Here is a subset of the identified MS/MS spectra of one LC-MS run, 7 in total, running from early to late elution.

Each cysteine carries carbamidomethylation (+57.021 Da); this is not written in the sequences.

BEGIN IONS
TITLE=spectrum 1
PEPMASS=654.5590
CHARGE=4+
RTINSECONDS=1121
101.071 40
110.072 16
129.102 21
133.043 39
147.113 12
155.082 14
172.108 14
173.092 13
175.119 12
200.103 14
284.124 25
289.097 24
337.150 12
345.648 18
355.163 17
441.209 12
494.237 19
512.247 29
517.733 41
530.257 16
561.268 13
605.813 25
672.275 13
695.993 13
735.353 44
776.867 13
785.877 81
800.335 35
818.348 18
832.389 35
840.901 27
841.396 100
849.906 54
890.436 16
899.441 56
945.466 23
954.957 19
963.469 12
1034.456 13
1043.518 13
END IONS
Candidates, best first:
1) QATASACQVQTGSDHKDTASHSSLK | good
PTMs: only the fixed ones; Theoretical neutral mass: 2614.2042 Da; Taxon: Mus musculus; Precursor neutral mass: 2614.207 Da
Peaks accounted for: 841.396 = y(16)-17(2+) | 785.877 = y(15)(2+) | 899.441 = y(17)(2+) | 849.906 = y(16)(2+) | 735.353 = y(14)(2+) | 101.071 = a(1) | 133.043 = C(cam) immonium | 800.335 = b(8)-18 | 512.247 = b(6)-18 | 840.901 = y(16)-18(2+) | 605.813 = y(11)(2+) | 284.124 = b(3)-17 | 289.097 = CQ internal | 945.466 = y(9) | 129.102 = y(1)-18 | 954.957 = y(18)-17(2+) | 818.348 = b(8) | 355.163 = b(4)-17 | 110.072 = H immonium | 890.436 = y(17)-18(2+) | 530.257 = b(6) | 155.082 = AT-18 internal | 200.103 = b(2) | 172.108 = a(2) | 776.867 = y(15)-18(2+) | 672.275 = b(7)-18 | 173.092 = AT internal | 695.993 = y(19)(3+) | 441.209 = b(5)-18 | 963.469 = y(18)(2+) | 147.113 = y(1)

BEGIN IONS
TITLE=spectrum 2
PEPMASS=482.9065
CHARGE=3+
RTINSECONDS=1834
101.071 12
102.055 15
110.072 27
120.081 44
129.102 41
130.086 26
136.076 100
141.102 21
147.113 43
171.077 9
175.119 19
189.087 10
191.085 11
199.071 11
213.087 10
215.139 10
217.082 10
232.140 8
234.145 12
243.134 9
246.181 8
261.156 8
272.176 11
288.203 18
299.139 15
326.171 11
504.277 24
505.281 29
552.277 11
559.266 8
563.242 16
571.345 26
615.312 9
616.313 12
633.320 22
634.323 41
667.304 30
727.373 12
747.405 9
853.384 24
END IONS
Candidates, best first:
1) M[Oxidation]ASGHTFQPDLVK | good
PTMs: oxidation on M1; Theoretical neutral mass: 1445.6973 Da; Taxon: Mus musculus; Precursor neutral mass: 1445.698 Da
Peaks accounted for: 120.081 = F immonium | 147.113 = y(1) | 129.102 = y(1)-18 | 110.072 = H immonium | 130.086 = y(1)-17 | 571.345 = y(5) | 101.071 = Q immonium | 326.171 = PDL internal | 191.085 = a(2) | 246.181 = y(2)

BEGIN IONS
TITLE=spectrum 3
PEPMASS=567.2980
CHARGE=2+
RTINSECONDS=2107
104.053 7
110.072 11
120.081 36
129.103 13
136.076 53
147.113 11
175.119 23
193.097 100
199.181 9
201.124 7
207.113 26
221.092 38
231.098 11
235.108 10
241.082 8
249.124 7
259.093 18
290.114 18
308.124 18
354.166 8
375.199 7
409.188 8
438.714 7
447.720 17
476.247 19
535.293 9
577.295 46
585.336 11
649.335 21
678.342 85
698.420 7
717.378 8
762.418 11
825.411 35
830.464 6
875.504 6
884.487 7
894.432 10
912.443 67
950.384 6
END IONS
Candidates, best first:
1) EELLNAM[Oxidation]VAK | good
PTMs: oxidation on M7; Theoretical neutral mass: 1132.5798 Da; Taxon: Mus musculus; Precursor neutral mass: 1132.581 Da
Peaks accounted for: 649.335 = y(6) | 259.093 = b(2) | 129.103 = y(1)-18 | 762.418 = y(7) | 147.113 = y(1) | 231.098 = a(2) | 585.336 = y(6)-64 | 535.293 = y(5) | 241.082 = b(2)-18 | 354.166 = b(3)-18 | 698.420 = y(7)-64 | 201.124 = y(2)-17 | 104.053 = M immonium | 875.504 = y(8)
Probably mixed in: GYSFTTTAER, charge 2, m/z 566.77; its peaks: 175.119 = y(1) | 221.092 = b(2) | 308.124 = b(3) | 375.199 = y(3) | 476.247 = y(4) | 577.295 = y(5) | 678.342 = y(6) | 825.411 = y(7) | 912.443 = y(8)

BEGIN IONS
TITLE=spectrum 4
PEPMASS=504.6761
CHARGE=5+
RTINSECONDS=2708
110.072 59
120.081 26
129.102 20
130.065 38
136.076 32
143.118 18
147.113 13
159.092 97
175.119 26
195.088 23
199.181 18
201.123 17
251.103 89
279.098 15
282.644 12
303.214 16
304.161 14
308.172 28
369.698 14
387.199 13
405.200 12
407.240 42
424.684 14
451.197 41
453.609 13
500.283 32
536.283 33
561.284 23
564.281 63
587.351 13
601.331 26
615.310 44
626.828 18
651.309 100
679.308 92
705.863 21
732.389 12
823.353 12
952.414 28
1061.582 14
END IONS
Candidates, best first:
1) DYLATHVHSHPLLLALHGPSGVGK | good
PTMs: none; Theoretical neutral mass: 2518.3445 Da; Taxon: Mus musculus; Precursor neutral mass: 2518.344 Da
Peaks accounted for: 251.103 = a(2) | 110.072 = H immonium | 136.076 = Y immonium | 308.172 = y(10)(3+) | 601.331 = y(7) | 129.102 = y(1)-18 | 279.098 = b(2) | 369.698 = y(8)(2+) | 147.113 = y(1) | 453.609 = y(14)(3+)

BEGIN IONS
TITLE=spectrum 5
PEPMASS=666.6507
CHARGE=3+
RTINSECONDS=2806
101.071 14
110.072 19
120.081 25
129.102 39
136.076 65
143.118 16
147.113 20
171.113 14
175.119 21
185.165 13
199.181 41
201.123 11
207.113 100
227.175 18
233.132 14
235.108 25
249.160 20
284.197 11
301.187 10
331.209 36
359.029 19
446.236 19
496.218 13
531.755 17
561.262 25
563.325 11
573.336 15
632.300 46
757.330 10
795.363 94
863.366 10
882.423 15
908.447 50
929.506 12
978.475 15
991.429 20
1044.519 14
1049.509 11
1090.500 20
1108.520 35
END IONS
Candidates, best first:
1) SFGSSHIM[Oxidation]QVIYADDVGR | firm
PTMs: oxidation on M8; Theoretical neutral mass: 1996.9313 Da; Taxon: Mus musculus; Precursor neutral mass: 1996.930 Da
Peaks accounted for: 207.113 = a(2) | 795.363 = y(7) | 136.076 = Y immonium | 908.447 = y(8) | 632.300 = y(6) | 331.209 = y(3) | 120.081 = F immonium | 235.108 = b(2) | 561.262 = y(5) | 175.119 = y(1) | 991.429 = b(9) | 1090.500 = b(10) | 446.236 = y(4) | 110.072 = H immonium | 882.423 = y(16)(2+) | 101.071 = Q immonium | 496.218 = b(9)(2+) | 863.366 = b(8)

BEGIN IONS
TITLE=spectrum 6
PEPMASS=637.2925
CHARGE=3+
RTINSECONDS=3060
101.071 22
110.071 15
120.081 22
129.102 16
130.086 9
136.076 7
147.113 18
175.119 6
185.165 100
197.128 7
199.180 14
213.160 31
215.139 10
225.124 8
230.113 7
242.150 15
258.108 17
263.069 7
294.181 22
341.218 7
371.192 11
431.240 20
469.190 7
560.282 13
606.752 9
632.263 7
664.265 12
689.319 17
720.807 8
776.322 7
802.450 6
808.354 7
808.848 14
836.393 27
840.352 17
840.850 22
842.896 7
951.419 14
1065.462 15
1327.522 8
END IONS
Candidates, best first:
1) VLQELDM[Oxidation]NDFEEHFK | firm
PTMs: oxidation on M7; Theoretical neutral mass: 1908.8564 Da; Taxon: Mus musculus; Precursor neutral mass: 1908.856 Da
Peaks accounted for: 185.165 = a(2) | 213.160 = b(2) | 836.393 = y(6) | 120.081 = F immonium | 294.181 = y(2) | 101.071 = Q immonium | 840.850 = y(13)-17(2+) | 431.240 = y(3) | 147.113 = y(1) | 840.352 = y(13)-18(2+) | 258.108 = QE internal | 689.319 = y(5) | 129.102 = y(1)-18 | 1065.462 = y(8) | 110.071 = H immonium | 242.150 = LQ internal | 951.419 = y(7) | 808.848 = b(13)(2+) | 560.282 = y(4) | 664.265 = y(10)(2+) | 371.192 = LQE internal | 130.086 = y(1)-17 | 606.752 = y(9)(2+) | 1327.522 = y(10) | 720.807 = y(11)(2+) | 776.322 = y(12)-18(2+) | 263.069 = DM[Oxidation] internal | 230.113 = QE-28 internal | 632.263 = y(10)-64(2+) | 341.218 = b(3)

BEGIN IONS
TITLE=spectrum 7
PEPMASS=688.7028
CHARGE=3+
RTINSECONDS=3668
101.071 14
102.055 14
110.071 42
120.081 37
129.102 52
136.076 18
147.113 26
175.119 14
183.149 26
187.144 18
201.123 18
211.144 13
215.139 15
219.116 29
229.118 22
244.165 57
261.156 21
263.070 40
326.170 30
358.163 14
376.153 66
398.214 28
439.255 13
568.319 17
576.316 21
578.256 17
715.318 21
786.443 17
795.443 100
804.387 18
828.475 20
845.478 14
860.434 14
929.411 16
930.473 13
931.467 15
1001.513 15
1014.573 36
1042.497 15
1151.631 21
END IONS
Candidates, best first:
1) IDM[Oxidation]VPIDLHSVFLGIHGGK | firm
PTMs: oxidation on M3; Theoretical neutral mass: 2063.0874 Da; Taxon: Mus musculus; Precursor neutral mass: 2063.087 Da
Peaks accounted for: 795.443 = y(15)(2+) | 376.153 = b(3) | 129.102 = y(1)-18 | 110.071 = H immonium | 263.070 = DM[Oxidation] internal | 120.081 = F immonium | 1014.573 = y(10) | 326.170 = PID internal | 398.214 = y(4) | 147.113 = y(1) | 229.118 = b(2) | 1151.631 = y(11) | 576.316 = y(11)(2+) | 261.156 = y(3) | 828.475 = y(8) | 201.123 = a(2) | 568.319 = y(6) | 786.443 = y(15)-18(2+) | 439.255 = PIDL internal
Probably mixed in: LPTETLQELLDVHAACEK, charge 3, m/z 689.69; its peaks: 211.144 = b(2) | 578.256 = y(5) | 715.318 = y(6) | 929.411 = y(8) | 1042.497 = y(9)

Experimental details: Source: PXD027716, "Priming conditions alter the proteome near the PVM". The sample was sourced from Mus musculus. Proteolysis: trypsin. Instrument: Q Exactive HF, HCD.